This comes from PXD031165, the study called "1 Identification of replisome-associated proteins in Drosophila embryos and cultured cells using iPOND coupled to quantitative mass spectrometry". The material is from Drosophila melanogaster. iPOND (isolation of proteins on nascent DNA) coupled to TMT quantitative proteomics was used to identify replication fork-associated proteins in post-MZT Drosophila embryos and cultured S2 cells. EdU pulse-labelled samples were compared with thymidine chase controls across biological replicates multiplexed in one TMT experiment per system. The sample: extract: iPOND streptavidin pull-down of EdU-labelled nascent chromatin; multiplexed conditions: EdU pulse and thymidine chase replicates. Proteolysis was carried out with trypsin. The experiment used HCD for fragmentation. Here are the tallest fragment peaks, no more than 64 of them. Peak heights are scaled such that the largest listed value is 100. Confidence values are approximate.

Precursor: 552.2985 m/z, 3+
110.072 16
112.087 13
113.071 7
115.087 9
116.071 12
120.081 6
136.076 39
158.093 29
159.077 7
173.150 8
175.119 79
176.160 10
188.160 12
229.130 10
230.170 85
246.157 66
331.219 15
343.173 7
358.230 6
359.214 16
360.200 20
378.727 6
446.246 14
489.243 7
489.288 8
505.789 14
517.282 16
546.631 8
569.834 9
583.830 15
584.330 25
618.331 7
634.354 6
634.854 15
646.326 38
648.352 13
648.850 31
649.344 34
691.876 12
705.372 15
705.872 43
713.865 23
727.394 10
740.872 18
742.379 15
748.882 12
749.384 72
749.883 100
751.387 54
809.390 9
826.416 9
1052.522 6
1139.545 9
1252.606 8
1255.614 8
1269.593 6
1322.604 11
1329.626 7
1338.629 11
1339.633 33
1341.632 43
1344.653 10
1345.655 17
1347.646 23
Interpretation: [+229.1629]-Q[+0.9840]SAEYK[+229.1629]ENAR (98%)
PTMs: a TMT 6/10/11-plex tag on the N-terminus, deamidation on Q1 and a TMT 6/10/11-plex tag on K6
Molecular formula: C65[13C]8H117N17[15N]2O24
Theoretical neutral mass: 1653.8728 Da
Precursor mass error: +0.5 ppm
Backbone bonds with an ion: 9 of 9
Identified fragments:
230.170  cleaved tag
175.119  y1
246.157  y2
136.076  immonium Y
646.326  b4
158.093  y1-NH3
360.200  y3
359.214  b1
517.282  b3
331.219  a1
705.372  b8²⁺
583.830  b6²⁺
446.246  b2
648.352  b7²⁺
112.087  immonium R-NH3
229.130  y2-NH3
809.390  b5
489.288  a3
489.243  y4
343.173  y3-NH3
618.331  a4